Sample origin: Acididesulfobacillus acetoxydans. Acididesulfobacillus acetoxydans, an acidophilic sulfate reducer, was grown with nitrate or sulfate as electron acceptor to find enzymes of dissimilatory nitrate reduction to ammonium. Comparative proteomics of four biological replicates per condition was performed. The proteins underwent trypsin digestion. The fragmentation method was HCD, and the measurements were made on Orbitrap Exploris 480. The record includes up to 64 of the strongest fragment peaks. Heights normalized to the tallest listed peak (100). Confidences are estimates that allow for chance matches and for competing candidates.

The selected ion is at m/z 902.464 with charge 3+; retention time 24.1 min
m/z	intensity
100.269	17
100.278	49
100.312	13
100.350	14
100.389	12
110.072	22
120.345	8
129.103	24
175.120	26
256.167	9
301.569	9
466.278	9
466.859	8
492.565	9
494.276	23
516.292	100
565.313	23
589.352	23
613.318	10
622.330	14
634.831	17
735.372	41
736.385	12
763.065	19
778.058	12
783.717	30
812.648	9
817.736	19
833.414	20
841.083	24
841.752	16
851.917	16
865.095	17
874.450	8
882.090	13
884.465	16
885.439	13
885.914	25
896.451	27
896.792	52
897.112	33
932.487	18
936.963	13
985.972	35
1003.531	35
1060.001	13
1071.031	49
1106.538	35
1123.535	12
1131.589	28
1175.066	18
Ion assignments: [(175.12, "y1"), (589.35, "y5"), (833.41, "y7"), (932.49, "y8"), (1003.53, "y9"), (1131.59, "y10"), (634.83, "y11++"), (735.37, "y14++"), (885.91, "y17++"), (985.97, "y19++"), (1071.03, "y21++"), (1106.54, "y22++"), (1175.07, "y23++"), (841.08, "y25+++"), (256.17, "b3"), (494.28, "b5"), (565.31, "b6"), (622.33, "b7"), (851.92, "b18++"), (936.96, "b20++"), (466.28, "a5"), (896.45, "precursor-H2O+++"), (110.07, "immonium H"), (896.79, "precursor-H2O+++ iso1")]
Leading candidate: IAATHAGITVGEDGGSHQAVEDVAIMR
Conf.: high, 90%
Close rivals: none found
Mods: none
Formula: C113H185N35O40S
Monoisotopic mass: 2704.3239 Da
Backbone bonds with an ion: 16 of 26
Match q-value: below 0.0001
Protein's organism: Acididesulfobacillus acetoxydans
Observed mass: 2704.370 Da
Residues whose order the peaks leave open: I1-A2, T9-V10, G11-D13, G14-S16, E21-D22, V23-M26